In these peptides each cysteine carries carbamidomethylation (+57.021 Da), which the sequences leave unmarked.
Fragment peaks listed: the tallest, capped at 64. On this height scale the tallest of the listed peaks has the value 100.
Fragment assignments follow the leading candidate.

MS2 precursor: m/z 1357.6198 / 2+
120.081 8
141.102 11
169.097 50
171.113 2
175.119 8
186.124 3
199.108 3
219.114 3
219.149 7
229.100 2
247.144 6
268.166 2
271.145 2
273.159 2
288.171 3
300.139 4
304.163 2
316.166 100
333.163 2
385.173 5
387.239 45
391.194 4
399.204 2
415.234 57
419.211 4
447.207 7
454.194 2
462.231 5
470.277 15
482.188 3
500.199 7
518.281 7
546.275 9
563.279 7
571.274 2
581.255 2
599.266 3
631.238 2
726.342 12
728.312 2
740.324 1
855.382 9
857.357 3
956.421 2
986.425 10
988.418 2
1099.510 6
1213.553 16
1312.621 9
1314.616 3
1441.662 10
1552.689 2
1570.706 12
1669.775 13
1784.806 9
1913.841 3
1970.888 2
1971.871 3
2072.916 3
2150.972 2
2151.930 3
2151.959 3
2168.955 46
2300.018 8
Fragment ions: 175.119 -> y1; 304.163 -> y2; 391.194 -> y3; 462.231 -> y4; 563.279 -> y5; 726.342 -> y6; 855.382 -> y7; 986.425 -> y8; 1099.510 -> y9; 1213.553 -> y10; 1312.621 -> y11; 1441.662 -> y12; 1570.706 -> y13; 1669.775 -> y14; 1784.806 -> y15; 1913.841 -> y16; 2168.955 -> y19; 2300.018 -> y20; 169.097 -> b2; 316.166 -> b3; 415.234 -> b4; 546.275 -> b5; 2151.959 -> b19; 1552.689 -> y13-H2O; 2150.972 -> y19-H2O; 2151.930 -> y19-NH3; 1971.871 -> b18-NH3; 141.102 -> a2; 288.171 -> a3; 387.239 -> a4; 518.281 -> a5; 171.113 -> internal PT-CO; 199.108 -> internal PT; 219.114 -> internal AF; 219.149 -> internal FV-CO; 229.100 -> internal MP; 247.144 -> internal FV; 385.173 -> internal PTGE; 500.199 -> internal PTGED; 599.266 -> internal PTGEDV; 120.081 -> immonium F
Candidates: {"PAFVMPTGEDVEEVNLMEYTASER": "very strong"}
Calculated monoisotopic mass: 2713.2251 Da
Error: -0.0 ppm
Explained intensity: 88%

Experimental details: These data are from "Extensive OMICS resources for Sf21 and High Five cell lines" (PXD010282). Species in the dataset: Spodoptera frugiperda and Trichoplusia ni. Conditions of this sample: strain: Sf21; material: cells; extract: tryptic peptides, high pH reversed-phase prefractionated; method: MaxQuant Andromeda peak list, HCD FTMS. Peptides were produced with trypsin as the protease. Peaks come from MaxQuant's processed lists, in which most multiply charged fragments are given as 1+.